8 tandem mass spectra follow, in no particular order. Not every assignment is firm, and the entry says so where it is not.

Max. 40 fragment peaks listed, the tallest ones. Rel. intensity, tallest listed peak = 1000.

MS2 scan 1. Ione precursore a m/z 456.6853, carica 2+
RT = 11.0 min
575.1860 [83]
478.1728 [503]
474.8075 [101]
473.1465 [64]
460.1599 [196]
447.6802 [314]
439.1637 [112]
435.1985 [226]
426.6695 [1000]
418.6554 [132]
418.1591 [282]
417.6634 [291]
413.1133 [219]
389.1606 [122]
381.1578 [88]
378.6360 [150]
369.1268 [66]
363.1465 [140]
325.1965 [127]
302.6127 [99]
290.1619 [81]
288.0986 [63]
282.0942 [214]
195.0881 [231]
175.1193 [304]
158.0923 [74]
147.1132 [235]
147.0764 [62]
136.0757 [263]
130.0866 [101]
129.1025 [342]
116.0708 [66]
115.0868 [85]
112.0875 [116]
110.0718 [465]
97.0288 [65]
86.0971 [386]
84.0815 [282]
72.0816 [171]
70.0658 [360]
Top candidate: HGLDNYR + a calcium ion in place of two protons (+37.947 Da) (site open)
Est. probability: 0.90
Other contenders: none close
Peak identities:
575.1860 [83] "b5"
478.1728 [503] "unknown"
474.8075 [101] "unknown"
473.1465 [64] "unknown"
460.1599 [196] "unknown"
447.6802 [314] "parent-H2O^2+"
439.1637 [112] "unknown"
435.1985 [226] "y3-NH3"
426.6695 [1000] "unknown"
418.6554 [132] "unknown"
418.1591 [282] "unknown"
417.6634 [291] "unknown"
413.1133 [219] "unknown"
389.1606 [122] "unknown"
381.1578 [88] "unknown"
378.6360 [150] "unknown"
369.1268 [66] "unknown"
363.1465 [140] "unknown"
325.1965 [127] "unknown"
302.6127 [99] "unknown"
290.1619 [81] "b3-H2O"
288.0986 [63] "b5^2+"
282.0942 [214] "unknown"
195.0881 [231] "b2"
175.1193 [304] "y1"
158.0923 [74] "y1-NH3"
147.1132 [235] "unknown"
147.0764 [62] "unknown"
136.0757 [263] "immonium Y"
130.0866 [101] "unknown"
129.1025 [342] "unknown"
116.0708 [66] "unknown"
115.0868 [85] "unknown"
112.0875 [116] "immonium R-NH3"
110.0718 [465] "immonium H"
97.0288 [65] "unknown"
86.0971 [386] "immonium L/I"
84.0815 [282] "unknown"
72.0816 [171] "unknown"
70.0658 [360] "unknown"

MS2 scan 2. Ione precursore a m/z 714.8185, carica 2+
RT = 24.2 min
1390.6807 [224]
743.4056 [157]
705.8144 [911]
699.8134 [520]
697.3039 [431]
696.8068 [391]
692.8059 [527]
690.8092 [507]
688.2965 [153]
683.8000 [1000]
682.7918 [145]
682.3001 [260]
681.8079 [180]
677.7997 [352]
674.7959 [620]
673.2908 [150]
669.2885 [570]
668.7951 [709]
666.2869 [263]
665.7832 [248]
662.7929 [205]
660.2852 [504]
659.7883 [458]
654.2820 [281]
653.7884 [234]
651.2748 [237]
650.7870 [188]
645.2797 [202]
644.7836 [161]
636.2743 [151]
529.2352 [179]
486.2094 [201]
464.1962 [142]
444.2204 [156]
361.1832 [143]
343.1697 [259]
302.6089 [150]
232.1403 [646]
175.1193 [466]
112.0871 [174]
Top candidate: QSLEASLAETEGR + a calcium ion in place of two protons (+37.947 Da) (site open)
Est. probability: 0.30
Other contenders: none close
Peak identities:
1390.6807 [224] "unknown"
743.4056 [157] "unknown"
705.8144 [911] "parent-H2O^2+"
699.8134 [520] "unknown"
697.3039 [431] "unknown"
696.8068 [391] "unknown"
692.8059 [527] "unknown"
690.8092 [507] "unknown"
688.2965 [153] "unknown"
683.8000 [1000] "unknown"
682.7918 [145] "unknown"
682.3001 [260] "unknown"
681.8079 [180] "unknown"
677.7997 [352] "unknown"
674.7959 [620] "unknown"
673.2908 [150] "unknown"
669.2885 [570] "unknown"
668.7951 [709] "unknown"
666.2869 [263] "unknown"
665.7832 [248] "unknown"
662.7929 [205] "unknown"
660.2852 [504] "unknown"
659.7883 [458] "unknown"
654.2820 [281] "unknown"
653.7884 [234] "unknown"
651.2748 [237] "unknown"
650.7870 [188] "y12^2+"
645.2797 [202] "y6-NH3"
644.7836 [161] "unknown"
636.2743 [151] "unknown"
529.2352 [179] "unknown"
486.2094 [201] "unknown"
464.1962 [142] "unknown"
444.2204 [156] "y4-H2O"
361.1832 [143] "y3"
343.1697 [259] "y3-H2O"
302.6089 [150] "unknown"
232.1403 [646] "y2"
175.1193 [466] "y1"
112.0871 [174] "immonium R-NH3"

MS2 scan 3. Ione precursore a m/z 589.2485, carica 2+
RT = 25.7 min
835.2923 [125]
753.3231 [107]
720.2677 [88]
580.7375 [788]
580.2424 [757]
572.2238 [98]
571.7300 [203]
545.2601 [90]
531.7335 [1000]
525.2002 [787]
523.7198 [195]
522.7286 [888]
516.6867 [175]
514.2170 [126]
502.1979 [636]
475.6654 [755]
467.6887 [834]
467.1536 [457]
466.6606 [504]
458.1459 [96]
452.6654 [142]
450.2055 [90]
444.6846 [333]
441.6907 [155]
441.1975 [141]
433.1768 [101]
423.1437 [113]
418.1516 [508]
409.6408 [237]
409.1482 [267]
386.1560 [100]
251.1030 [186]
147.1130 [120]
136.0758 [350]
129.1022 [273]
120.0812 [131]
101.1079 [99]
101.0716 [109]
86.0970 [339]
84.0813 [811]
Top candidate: unassigned

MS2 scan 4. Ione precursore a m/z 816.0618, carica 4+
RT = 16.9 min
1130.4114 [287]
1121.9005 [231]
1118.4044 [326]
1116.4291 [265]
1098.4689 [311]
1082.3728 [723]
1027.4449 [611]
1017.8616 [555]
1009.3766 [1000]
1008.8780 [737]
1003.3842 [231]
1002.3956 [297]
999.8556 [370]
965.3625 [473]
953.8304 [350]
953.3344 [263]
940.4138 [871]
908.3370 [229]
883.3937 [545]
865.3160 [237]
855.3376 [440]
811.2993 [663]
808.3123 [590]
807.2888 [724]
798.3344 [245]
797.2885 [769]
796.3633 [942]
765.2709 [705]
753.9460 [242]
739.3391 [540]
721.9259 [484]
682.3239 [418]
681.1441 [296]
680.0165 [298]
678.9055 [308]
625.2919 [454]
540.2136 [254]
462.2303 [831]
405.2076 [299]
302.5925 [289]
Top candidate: GGSGGSHGGGSGFGGESGGSYGGGEEASGSGGGYGGGSGK + a calcium ion in place of two protons (+37.947 Da) (site open)
Est. probability: 0.40
Other contenders: none close
Peak identities:
1130.4114 [287] "y27^2+"
1121.9005 [231] "y27-NH3^2+"
1118.4044 [326] "unknown"
1116.4291 [265] "b15"
1098.4689 [311] "y14"
1082.3728 [723] "b26^2+"
1027.4449 [611] "y13"
1017.8616 [555] "b25^2+"
1009.3766 [1000] "y24^2+ isotope"
1008.8780 [737] "y24^2+"
1003.3842 [231] "unknown"
1002.3956 [297] "b13"
999.8556 [370] "y24-H2O^2+"
965.3625 [473] "y23^2+"
953.8304 [350] "unknown"
953.3344 [263] "unknown"
940.4138 [871] "y12"
908.3370 [229] "y21^2+"
883.3937 [545] "y11"
865.3160 [237] "unknown"
855.3376 [440] "b12"
811.2993 [663] "unknown"
808.3123 [590] "unknown"
807.2888 [724] "unknown"
798.3344 [245] "unknown"
797.2885 [769] "unknown"
796.3633 [942] "y10"
765.2709 [705] "unknown"
753.9460 [242] "unknown"
739.3391 [540] "y9"
721.9259 [484] "unknown"
682.3239 [418] "y8"
681.1441 [296] "unknown"
680.0165 [298] "unknown"
678.9055 [308] "unknown"
625.2919 [454] "y7"
540.2136 [254] "b7"
462.2303 [831] "y6"
405.2076 [299] "y5"
302.5925 [289] "unknown"

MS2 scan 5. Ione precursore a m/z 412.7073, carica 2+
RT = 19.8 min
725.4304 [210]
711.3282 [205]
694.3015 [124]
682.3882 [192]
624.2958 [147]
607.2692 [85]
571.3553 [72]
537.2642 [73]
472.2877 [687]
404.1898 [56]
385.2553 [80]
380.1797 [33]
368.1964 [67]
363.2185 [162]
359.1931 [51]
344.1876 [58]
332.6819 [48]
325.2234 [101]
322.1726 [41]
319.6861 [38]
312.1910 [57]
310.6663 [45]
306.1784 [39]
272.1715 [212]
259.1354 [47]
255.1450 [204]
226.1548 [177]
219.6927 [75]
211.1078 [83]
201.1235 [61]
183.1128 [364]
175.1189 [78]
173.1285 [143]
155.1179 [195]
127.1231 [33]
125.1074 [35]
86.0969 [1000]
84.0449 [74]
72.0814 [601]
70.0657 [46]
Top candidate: TVSSSSTR
Est. probability: 0.20
Other contenders: LGGIDRR with a calcium ion in place of two protons (+37.947 Da); the site is not settled [0.10]
Different peptides fit this precursor.
Peak identities, taking the likeliest candidate:
725.4304 [210] "unknown"
711.3282 [205] "unknown"
694.3015 [124] "unknown"
682.3882 [192] "unknown"
624.2958 [147] "y6"
607.2692 [85] "y6-NH3"
571.3553 [72] "unknown"
537.2642 [73] "y5"
472.2877 [687] "unknown"
404.1898 [56] "parent-NH3^2+"
385.2553 [80] "unknown"
380.1797 [33] "unknown"
368.1964 [67] "unknown"
363.2185 [162] "unknown"
359.1931 [51] "unknown"
344.1876 [58] "unknown"
332.6819 [48] "unknown"
325.2234 [101] "unknown"
322.1726 [41] "unknown"
319.6861 [38] "unknown"
312.1910 [57] "unknown"
310.6663 [45] "unknown"
306.1784 [39] "unknown"
272.1715 [212] "unknown"
259.1354 [47] "y2-NH3"
255.1450 [204] "unknown"
226.1548 [177] "unknown"
219.6927 [75] "unknown"
211.1078 [83] "unknown"
201.1235 [61] "b2"
183.1128 [364] "b2-H2O"
175.1189 [78] "y1"
173.1285 [143] "a2"
155.1179 [195] "unknown"
127.1231 [33] "unknown"
125.1074 [35] "unknown"
86.0969 [1000] "unknown"
84.0449 [74] "unknown"
72.0814 [601] "immonium V"
70.0657 [46] "unknown"

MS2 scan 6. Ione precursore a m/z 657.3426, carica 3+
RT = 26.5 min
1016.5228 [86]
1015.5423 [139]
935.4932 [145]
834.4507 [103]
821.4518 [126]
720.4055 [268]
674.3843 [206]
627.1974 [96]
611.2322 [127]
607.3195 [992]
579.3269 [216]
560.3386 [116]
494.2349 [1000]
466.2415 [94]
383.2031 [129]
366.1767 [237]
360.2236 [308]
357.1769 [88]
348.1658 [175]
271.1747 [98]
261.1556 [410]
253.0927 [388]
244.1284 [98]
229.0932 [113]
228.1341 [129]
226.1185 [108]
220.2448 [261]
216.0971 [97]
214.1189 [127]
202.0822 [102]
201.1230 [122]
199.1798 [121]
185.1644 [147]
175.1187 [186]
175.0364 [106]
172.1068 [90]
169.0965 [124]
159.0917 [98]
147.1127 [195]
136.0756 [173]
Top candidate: unknown

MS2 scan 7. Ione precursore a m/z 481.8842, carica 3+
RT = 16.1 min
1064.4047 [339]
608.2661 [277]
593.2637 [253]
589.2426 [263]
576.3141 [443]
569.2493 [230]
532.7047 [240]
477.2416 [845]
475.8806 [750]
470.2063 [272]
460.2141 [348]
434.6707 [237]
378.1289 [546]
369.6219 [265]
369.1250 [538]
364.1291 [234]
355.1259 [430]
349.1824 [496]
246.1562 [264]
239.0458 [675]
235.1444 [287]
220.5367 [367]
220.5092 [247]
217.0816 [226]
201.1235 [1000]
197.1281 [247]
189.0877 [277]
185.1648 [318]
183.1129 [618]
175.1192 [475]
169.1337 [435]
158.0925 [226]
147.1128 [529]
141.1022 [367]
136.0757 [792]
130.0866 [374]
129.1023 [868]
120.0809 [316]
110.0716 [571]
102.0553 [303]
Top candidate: EVASNSELVQSSR and a calcium ion in place of two protons (+37.947 Da), position not fixed by the fragments
Est. probability: 0.40
Other contenders: none close
Peak identities:
1064.4047 [339] "unknown"
608.2661 [277] "y11^2+"
593.2637 [253] "unknown"
589.2426 [263] "unknown"
576.3141 [443] "y5"
569.2493 [230] "unknown"
532.7047 [240] "unknown"
477.2416 [845] "y4"
475.8806 [750] "parent-H2O^3+"
470.2063 [272] "unknown"
460.2141 [348] "y4-NH3"
434.6707 [237] "unknown"
378.1289 [546] "unknown"
369.6219 [265] "unknown"
369.1250 [538] "unknown"
364.1291 [234] "unknown"
355.1259 [430] "unknown"
349.1824 [496] "y3"
246.1562 [264] "unknown"
239.0458 [675] "unknown"
235.1444 [287] "unknown"
220.5367 [367] "unknown"
220.5092 [247] "unknown"
217.0816 [226] "unknown"
201.1235 [1000] "a2"
197.1281 [247] "unknown"
189.0877 [277] "unknown"
185.1648 [318] "unknown"
183.1129 [618] "unknown"
175.1192 [475] "y1"
169.1337 [435] "unknown"
158.0925 [226] "y1-NH3"
147.1128 [529] "unknown"
141.1022 [367] "unknown"
136.0757 [792] "unknown"
130.0866 [374] "unknown"
129.1023 [868] "unknown"
120.0809 [316] "unknown"
110.0716 [571] "unknown"
102.0553 [303] "a1"

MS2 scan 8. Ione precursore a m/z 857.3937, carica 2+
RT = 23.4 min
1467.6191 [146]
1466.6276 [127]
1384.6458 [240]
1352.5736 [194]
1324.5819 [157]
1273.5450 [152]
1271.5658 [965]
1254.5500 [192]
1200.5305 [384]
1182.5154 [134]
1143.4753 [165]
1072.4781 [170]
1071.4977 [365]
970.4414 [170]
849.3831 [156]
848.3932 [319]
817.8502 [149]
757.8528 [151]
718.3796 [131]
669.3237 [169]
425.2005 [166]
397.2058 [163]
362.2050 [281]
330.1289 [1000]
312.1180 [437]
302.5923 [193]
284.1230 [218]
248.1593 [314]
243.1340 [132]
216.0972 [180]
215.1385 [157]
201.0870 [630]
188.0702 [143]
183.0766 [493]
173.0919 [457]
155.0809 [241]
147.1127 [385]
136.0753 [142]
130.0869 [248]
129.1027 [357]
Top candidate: EAEIAETENTLENTK with a sodium ion in place of a proton (+21.982 Da) (unlocalised)
Est. probability: 0.90
Other contenders: none close
Peak identities:
1467.6191 [146] "b13 isotope"
1466.6276 [127] "b13"
1384.6458 [240] "y12"
1352.5736 [194] "b12"
1324.5819 [157] "a12"
1273.5450 [152] "unknown"
1271.5658 [965] "y11"
1254.5500 [192] "y11-NH3"
1200.5305 [384] "y10"
1182.5154 [134] "y10-H2O"
1143.4753 [165] "unknown"
1072.4781 [170] "unknown"
1071.4977 [365] "y9"
970.4414 [170] "y8"
849.3831 [156] "unknown"
848.3932 [319] "parent-H2O^2+"
817.8502 [149] "unknown"
757.8528 [151] "unknown"
718.3796 [131] "unknown"
669.3237 [169] "unknown"
425.2005 [166] "b4-H2O"
397.2058 [163] "unknown"
362.2050 [281] "y3"
330.1289 [1000] "b3"
312.1180 [437] "b3-H2O"
302.5923 [193] "unknown"
284.1230 [218] "unknown"
248.1593 [314] "y2"
243.1340 [132] "int. EI"
216.0972 [180] "int. NT"
215.1385 [157] "int. TL"
201.0870 [630] "b2"
188.0702 [143] "unknown"
183.0766 [493] "b2-H2O"
173.0919 [457] "a2"
155.0809 [241] "unknown"
147.1127 [385] "y1"
136.0753 [142] "unknown"
130.0869 [248] "y1-NH3"
129.1027 [357] "y1-H2O"

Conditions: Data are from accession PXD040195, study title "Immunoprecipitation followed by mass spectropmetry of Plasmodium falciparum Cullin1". Sample: Plasmodium falciparum 3D7. Saponin-isolated parasites lysed in NP-40 buffer; GFP-Trap immunoprecipitation; SDS elution, short SDS-PAGE stacking, in-gel trypsin digestion; LC-MS/MS on Q Exactive HF with HCD fragmentation. Recorded for this sample: material: parasite lysate (asexual erythrocytic stages); genotype: PfCullin-1 GFP knock-in; treatment: GFP-Trap immunoprecipitation; time: asynchronous culture; medium: RPMI 1640-albumax with human erythrocytes; extract: GFP-Trap eluate, in-gel tryptic digest. Digestion of the proteins employed trypsin. Fragmentation was carried out by HCD, with Q Exactive HF as the instrument.